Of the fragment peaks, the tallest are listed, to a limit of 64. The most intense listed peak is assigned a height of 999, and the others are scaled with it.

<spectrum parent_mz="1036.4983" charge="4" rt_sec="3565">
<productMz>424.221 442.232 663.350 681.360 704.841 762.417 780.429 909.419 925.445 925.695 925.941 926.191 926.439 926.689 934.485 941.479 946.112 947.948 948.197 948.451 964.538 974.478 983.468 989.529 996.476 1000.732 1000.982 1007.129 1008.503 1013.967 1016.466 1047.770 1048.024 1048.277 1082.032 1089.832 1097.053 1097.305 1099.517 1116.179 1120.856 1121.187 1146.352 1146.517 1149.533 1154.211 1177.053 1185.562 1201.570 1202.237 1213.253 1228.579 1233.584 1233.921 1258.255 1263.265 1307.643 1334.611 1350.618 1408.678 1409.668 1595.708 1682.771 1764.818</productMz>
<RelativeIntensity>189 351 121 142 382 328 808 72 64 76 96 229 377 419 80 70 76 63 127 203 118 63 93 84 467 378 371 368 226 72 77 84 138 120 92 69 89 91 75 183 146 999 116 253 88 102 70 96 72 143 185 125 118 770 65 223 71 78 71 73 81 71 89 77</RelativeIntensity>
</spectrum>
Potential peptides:
  SGPLSPAAVPGNQMPPRPPSGQSDSIM(ox)HPSMNQSSIAQDR | 30%
  SGPLSPAAVPGNQMPPRPPSGQSDSIMHPSM(ox)NQSSIAQDR | 10%
  other | 60%
Localization is not certain.
Fragment matches, assuming the first: 424.221 is b5-H2O; 442.232 is b5; 663.350 is b8-H2O; 681.360 is b8; 762.417 is b9-H2O; 780.429 is b9; 909.419 is y16(2+); 946.112 is y26(3+); 1097.053 is b23-H2O(2+); 1146.517 is y21(2+); 1149.533 is y10; 1202.237 is y34(3+); 1307.643 is b14; 1409.668 is y26-H2O(2+)

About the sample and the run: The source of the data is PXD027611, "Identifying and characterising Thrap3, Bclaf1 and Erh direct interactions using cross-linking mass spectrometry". Sample organism: Mus musculus. Recorded for this sample: strain: mouse embryonic stem cells; material: nuclear extract; treatment: DSSO cross-linking; extract: anti-ARID1A immunoprecipitation, high-pH reversed-phase fractionated. Proteolysis: trypsin. The mass spectrometer used was Orbitrap Fusion Lumos, with CID as the fragmentation method.